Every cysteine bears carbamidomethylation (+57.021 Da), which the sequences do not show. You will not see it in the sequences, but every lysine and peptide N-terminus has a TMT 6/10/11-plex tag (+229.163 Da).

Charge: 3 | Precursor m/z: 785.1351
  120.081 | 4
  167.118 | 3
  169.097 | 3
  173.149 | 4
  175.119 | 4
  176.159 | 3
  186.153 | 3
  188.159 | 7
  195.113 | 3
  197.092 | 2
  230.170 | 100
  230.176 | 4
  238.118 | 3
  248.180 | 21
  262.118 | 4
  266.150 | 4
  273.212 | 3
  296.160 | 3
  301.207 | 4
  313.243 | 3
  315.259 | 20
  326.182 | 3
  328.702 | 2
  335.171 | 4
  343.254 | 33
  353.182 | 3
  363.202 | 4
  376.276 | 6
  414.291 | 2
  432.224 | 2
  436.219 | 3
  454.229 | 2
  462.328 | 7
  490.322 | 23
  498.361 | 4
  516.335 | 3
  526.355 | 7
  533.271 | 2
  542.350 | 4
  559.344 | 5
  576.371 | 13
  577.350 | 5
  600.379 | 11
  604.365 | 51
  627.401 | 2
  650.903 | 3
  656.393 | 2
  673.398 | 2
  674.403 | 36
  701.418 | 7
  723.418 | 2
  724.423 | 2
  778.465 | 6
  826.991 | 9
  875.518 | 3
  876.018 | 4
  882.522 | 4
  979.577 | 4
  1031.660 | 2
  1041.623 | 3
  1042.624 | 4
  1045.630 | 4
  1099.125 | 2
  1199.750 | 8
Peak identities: y1 = 376.28 | y3 = 577.35 | y4 = 674.40 | y5 = 1031.66 | y5^2 = 516.34 | y7 = 1199.75 | y7^2 = 600.38 | y8^2 = 650.90 | y11^2 = 778.47 | y12^2 = 826.99 | y13^2 = 875.52 | b1 = 343.25 | b2 = 490.32 | b3 = 604.37 | b4 = 701.42 | y3-18 = 559.34 | y4-18 = 656.39 | y4-18^2 = 328.70 | a1 = 315.26 | a2 = 462.33 | a3 = 576.37 | int(PP-28) = 167.12 | int(PA) = 169.10 | int(PP) = 195.11 | int(FN) = 262.12 | int(PPA) = 266.15 | int(PPAS) = 353.18 | int(PPPA) = 363.20 | int(PPAST) = 454.23 | int(PAK) = 526.36 | int(KPS) = 542.35 | int(TPAK) = 627.40 | immonium F = 120.08 | whole tag = 230.17 | y13^2 M+1 = 876.02
Sequence: LFNPPPASTPAKPSNK
Est. probability: 0.99
Elemental formula: C100[13C]12H180N23[15N]3O28 | Mass error: +2.6 ppm | Intensity explained: 79% | Bond coverage: 11 of 15 | Observed mass: 2352.383 Da | Residues the ladder does not order: P6-S8, P10-A11, S14-N15

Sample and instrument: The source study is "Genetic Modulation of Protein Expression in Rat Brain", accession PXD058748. This one is from Rattus norvegicus. Recorded for this sample: material: whole brain. The digesting enzyme was trypsin. The instrument in this experiment was Orbitrap Fusion; ions were fragmented by HCD.